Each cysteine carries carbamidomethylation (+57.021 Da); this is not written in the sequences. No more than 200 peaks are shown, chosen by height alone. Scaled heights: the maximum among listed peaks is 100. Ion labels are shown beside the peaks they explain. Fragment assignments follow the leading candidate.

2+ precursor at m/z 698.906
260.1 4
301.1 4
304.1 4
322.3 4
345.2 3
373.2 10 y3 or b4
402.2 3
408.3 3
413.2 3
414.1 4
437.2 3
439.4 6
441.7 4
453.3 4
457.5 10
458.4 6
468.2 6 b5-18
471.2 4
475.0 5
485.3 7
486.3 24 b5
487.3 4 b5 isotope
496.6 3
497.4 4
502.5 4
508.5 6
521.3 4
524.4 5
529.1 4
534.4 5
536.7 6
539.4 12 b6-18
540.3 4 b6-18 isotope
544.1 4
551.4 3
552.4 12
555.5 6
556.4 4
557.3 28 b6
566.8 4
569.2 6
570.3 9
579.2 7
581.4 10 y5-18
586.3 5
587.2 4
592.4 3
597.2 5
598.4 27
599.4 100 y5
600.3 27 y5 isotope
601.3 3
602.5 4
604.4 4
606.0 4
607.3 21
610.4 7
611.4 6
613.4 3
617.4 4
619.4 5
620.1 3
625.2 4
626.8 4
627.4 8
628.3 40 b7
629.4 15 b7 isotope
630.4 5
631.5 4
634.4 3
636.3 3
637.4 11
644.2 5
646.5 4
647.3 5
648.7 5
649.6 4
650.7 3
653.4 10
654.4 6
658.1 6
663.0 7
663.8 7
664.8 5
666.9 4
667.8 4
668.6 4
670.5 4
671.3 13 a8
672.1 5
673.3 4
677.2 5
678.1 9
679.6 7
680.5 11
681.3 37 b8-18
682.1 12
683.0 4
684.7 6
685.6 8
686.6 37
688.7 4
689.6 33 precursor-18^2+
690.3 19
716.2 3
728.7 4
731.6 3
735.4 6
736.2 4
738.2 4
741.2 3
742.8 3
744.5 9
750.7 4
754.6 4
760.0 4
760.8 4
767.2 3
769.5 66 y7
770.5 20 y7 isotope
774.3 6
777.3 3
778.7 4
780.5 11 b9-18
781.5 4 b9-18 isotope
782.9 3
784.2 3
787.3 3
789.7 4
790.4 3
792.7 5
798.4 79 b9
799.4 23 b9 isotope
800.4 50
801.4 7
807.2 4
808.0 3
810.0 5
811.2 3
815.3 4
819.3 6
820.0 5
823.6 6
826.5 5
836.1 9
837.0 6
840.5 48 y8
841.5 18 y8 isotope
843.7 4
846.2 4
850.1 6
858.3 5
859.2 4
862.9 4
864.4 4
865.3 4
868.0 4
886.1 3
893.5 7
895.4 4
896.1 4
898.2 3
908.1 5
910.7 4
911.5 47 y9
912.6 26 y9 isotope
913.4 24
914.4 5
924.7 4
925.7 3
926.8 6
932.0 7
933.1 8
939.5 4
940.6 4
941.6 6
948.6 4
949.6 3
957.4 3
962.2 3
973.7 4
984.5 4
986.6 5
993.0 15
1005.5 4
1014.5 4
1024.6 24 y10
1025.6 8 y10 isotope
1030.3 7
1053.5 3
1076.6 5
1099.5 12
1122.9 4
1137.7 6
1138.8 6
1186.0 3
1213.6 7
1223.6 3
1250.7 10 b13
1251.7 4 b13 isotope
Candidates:
#1 GSDILAAAVPEILK - 99%
Mods: none
Molecular formula: C63H109N15O20
Share of listed intensity explained: 43%
Cleavages seen: 6 of 13
Protein match: Starch synthase catalytic domain-containing protein (KP509_19G049200, A0A8T2SM76)
Protein positions: 423-436
Residues whose order the peaks leave open: G1-I4, A8-V9, P10-L13

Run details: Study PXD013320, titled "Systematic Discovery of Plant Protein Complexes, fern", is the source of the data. Origin (species): Ceratopteris richardii. Recorded for this sample: run type: fraction series; material: frond extract; extract: native extract, size exclusion chromatography. Digest: trypsin. Measured on Orbitrap Fusion. Fragment tolerance: 0.5 m/z.